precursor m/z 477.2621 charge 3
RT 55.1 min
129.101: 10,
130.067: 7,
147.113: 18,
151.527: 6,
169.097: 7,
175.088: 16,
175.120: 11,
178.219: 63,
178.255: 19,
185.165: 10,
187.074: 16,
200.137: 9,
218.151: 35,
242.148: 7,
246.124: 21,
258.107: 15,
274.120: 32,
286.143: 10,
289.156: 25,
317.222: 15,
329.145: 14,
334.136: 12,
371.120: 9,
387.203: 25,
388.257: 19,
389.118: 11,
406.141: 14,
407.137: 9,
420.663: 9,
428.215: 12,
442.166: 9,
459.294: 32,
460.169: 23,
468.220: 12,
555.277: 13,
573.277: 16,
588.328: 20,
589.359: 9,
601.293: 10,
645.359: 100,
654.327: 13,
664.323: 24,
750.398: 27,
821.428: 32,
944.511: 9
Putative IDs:
* SWLVDALGEAAVAK 0.99
Mods: none | Molecular formula: C65H104N16O20 | Precursor mass error: +2.2 ppm | Explained intensity: 48% | Protein match: Uncharacterized protein (I4F81_005154, A0ACC3BY12) | Position in protein: 235-248 | Observed mass: 1428.764 Da
Fragment ions:
y1: 147.113
y2: 218.151
y3: 317.222
y4: 388.257
y5: 459.294
y6: 588.328
y7: 645.359
y10: 944.511
b2: 274.120
b3: 387.203
b5: 601.293
y1-18: 129.101
b6-18: 654.327
a2: 246.124
int. ALG: 242.148
int. GEA: 258.107
int. VDA: 286.143
int. GEAA: 329.145

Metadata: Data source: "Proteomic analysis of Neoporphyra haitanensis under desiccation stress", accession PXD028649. Sample origin: Pyropia haitanensis. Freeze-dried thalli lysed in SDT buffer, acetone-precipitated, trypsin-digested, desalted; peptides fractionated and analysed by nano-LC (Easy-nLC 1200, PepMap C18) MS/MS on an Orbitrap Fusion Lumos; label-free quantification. Recorded for this sample: material: thalli; treatment: desiccation to 5% relative water content. Digested with trypsin. Acquired on Orbitrap Fusion Lumos with HCD.